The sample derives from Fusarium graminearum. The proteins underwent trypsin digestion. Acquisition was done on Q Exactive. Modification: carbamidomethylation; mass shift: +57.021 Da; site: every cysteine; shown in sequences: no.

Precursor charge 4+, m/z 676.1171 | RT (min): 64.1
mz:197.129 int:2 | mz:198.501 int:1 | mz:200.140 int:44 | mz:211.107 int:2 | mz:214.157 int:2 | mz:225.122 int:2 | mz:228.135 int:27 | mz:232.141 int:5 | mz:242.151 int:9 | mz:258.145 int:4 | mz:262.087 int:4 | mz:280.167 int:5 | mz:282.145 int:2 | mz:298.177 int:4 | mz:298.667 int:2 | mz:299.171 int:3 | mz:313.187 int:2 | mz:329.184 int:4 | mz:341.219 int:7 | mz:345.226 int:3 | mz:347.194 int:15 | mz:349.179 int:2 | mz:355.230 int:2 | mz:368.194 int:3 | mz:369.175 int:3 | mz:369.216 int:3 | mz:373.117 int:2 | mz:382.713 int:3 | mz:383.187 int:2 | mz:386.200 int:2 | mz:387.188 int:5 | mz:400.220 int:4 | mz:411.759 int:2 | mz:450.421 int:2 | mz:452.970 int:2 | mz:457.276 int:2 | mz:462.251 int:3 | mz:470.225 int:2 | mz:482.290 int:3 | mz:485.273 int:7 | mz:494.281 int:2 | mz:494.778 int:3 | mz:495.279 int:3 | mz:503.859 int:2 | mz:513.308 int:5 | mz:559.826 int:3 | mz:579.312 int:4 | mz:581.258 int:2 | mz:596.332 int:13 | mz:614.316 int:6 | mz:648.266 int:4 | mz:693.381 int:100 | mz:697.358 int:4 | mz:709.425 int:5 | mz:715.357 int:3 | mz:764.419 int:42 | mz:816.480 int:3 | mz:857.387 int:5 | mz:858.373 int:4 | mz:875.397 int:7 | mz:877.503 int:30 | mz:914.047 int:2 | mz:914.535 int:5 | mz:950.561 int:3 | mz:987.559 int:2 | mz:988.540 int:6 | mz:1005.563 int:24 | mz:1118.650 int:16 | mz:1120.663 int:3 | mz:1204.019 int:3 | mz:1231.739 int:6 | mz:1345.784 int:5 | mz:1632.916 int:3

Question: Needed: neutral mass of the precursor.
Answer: 2700.439 Da, which is the difference m/z − 1.00728 multiplied by 4.

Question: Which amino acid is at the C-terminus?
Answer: Arginine (R)

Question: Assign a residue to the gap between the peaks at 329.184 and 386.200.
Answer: The residue matching the gap of 57.016 is glycine (G), residue mass 57.021.

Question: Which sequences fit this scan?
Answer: NITGVETCPVTALNLLQLAPGGHLGR
Est. probability: 0.99

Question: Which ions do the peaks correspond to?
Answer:
- 232.141: y2+
- 345.226: y3+
- 482.290: y4+
- 596.332: y6+
- 298.667: y6++
- 693.381: y7+
- 347.194: y7++
- 764.419: y8+
- 382.713: y8++
- 877.503: y9+
- 1005.563: y10+
- 1118.650: y11+
- 559.826: y11++
- 1231.739: y12+
- 1345.784: y13+
- 914.047: y18++
- 228.135: b2+
- 329.184: b3+
- 386.200: b4+
- 485.273: b5+
- 614.316: b6+
- 715.357: b7+
- 875.397: b8+
- 988.540: y10-NH3+
- 494.778: y10-NH3++
- 211.107: b2-NH3+
- 368.194: b4-H2O+
- 369.175: b4-NH3+
- 697.358: b7-H2O+
- 857.387: b8-H2O+
- 858.373: b8-NH3+
- 200.140: a2+
- 457.276: a5+
- 197.129: internal-PV
- 214.157: internal-LQ-CO
- 242.151: internal-LQ
- 258.145: internal-TGV
- 262.087: internal-TC
- 280.167: internal-PVT-H2O
- 298.177: internal-PVT
- 299.171: internal-ALN
- 313.187: internal-QLA
- 341.219: internal-LNL
- 369.216: internal-PVTA
- 387.188: internal-TGVE
- 400.220: internal-TALN
- 462.251: internal-PGGHL
- 495.279: y10-NH3++ isotope

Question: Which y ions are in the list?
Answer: y2, y3, y4, y6, y7, y8, y9, y10, y11, y12, y13 and y18.

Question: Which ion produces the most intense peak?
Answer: What appears at m/z 693.381 is y7+, namely the last 7 residues (PGGHLGR), charge 1+.